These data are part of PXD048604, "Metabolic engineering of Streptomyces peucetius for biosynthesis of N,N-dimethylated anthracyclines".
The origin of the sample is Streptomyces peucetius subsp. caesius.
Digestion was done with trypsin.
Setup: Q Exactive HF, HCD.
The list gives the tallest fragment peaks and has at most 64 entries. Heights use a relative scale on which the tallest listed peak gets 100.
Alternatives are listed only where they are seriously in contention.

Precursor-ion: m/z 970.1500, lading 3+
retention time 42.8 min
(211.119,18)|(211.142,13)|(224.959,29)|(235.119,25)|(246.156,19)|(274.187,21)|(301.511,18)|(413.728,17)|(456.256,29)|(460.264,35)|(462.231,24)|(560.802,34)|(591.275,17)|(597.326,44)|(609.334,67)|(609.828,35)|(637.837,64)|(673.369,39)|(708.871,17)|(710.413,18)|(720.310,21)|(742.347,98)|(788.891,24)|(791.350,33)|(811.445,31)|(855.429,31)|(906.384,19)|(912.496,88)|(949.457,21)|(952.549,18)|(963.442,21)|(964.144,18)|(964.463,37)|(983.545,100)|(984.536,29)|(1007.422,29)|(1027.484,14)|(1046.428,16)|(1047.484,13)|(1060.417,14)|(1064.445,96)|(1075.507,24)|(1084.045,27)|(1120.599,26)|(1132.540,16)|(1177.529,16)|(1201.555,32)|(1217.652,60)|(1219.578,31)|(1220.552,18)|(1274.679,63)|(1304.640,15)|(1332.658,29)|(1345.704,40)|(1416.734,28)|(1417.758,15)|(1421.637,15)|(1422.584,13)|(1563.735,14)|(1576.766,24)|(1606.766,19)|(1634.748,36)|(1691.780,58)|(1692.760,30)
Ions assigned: 274.187 [y2], 460.264 [y3], 597.326 [y4], 710.413 [y5], 811.445 [y6], 912.496 [y7], 983.545 [y8], 1120.599 [y9], 560.802 [y9++], 1217.652 [y10], 609.334 [y10++], 1274.679 [y11], 637.837 [y11++], 1345.704 [y12], 673.369 [y12++], 1416.734 [y13], 708.871 [y13++], 1576.766 [y14], 788.891 [y14++], 1027.484 [y19++], 1084.045 [y20++], 456.256 [b4], 742.347 [b7], 855.429 [b8], 1075.507 [b10], 1132.540 [b11], 1219.578 [b12], 1332.658 [b13], 1563.735 [b15], 1634.748 [b16], 1691.780 [b17], 963.442 [b19++], 211.119 [b2-NH3], 1201.555 [b12-H2O], 1606.766 [a16], 964.144 [precursor-H2O+++], 964.463 [precursor-NH3+++], 235.119 [int PH]
Peptide: ARVEGNDIGYGSIC[Carbamidomethyl]AAGPHATTLHWVR
Conf.: secure
Calculated monoisotopic mass: 2907.4198 Da; Error: +2.9 ppm; Explained intensity: 70%; Bond coverage: 19 of 26; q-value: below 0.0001; Source protein: Xaa-Pro aminopeptidase (OGH68_18235, A0ABY6IHQ5); Protein positions: 260-286; Protein's organism: Streptomyces peucetius; Measured neutral mass: 2907.428 Da; Order not shown by the fragments: A1-E4, G5-D7, G9-Y10, V26-R27